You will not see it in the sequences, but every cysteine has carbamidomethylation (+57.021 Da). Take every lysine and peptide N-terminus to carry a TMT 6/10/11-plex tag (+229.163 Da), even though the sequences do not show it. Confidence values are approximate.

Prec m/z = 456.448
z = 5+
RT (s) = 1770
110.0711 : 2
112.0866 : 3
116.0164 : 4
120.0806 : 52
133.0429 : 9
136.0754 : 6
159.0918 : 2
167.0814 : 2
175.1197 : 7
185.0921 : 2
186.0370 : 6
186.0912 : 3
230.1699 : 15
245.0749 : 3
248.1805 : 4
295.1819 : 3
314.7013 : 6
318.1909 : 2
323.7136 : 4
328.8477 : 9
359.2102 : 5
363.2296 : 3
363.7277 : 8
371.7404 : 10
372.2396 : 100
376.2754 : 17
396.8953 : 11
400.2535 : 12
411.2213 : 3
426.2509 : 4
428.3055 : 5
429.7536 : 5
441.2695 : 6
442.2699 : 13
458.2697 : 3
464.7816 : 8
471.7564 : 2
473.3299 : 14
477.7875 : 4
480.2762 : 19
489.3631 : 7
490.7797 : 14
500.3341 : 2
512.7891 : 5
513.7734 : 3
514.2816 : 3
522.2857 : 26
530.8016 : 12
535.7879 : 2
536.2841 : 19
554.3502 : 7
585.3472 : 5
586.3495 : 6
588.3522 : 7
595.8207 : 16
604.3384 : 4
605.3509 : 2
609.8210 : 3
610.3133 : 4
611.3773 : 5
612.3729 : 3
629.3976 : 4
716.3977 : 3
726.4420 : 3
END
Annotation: 175.1197 is y1 +R, 323.7136 is y3^2 +NK, 372.2396 is y4^2 +P, 429.7536 is y5^2 +D, 480.2762 is y6^2 +T, 530.8016 is y7^2 +T, 604.3384 is y8^2 +F, 359.2102 is b1 +E, 314.7013 is b3^2 +LR, 363.2296 is b4^2 +P, 536.2841 is b6^2 +WC, 609.8210 is b7^2 +F, 629.3976 is y3-NH3, 726.4420 is y4-NH3, 363.7277 is y4-NH3^2, 522.2857 is y7-NH3^2, 595.8207 is y8-NH3^2, 611.3773 is b3-NH3, 112.0866 is immonium R-NH3, 120.0806 is immonium F, 133.0429 is immonium C(cam), 159.0918 is immonium W, 230.1699 is whole tag
Leading candidate: ELRPWCFTTDPNKR
Reliability: 99%
Mods: only the fixed ones
Chemical formula: C96[13C]8H162N26[15N]2O27S
Monoisotopic mass: 2277.2094 Da
Explained intensity: 59%
Cleavages seen: 10 of 13
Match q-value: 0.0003
Protein: Plasminogen (PLG, P00747)
Residues: 240-253
Organism: Homo sapiens
Order not shown by the fragments: L2-R3, W5-C6, N12-K13

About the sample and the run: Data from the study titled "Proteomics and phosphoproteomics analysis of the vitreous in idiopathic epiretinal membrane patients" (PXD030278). The sample analysed here came from Homo sapiens. Sample conditions: material: vitreous humor. Protease used: trypsin. The spectra come from Orbitrap Exploris 480, and fragmentation was by HCD.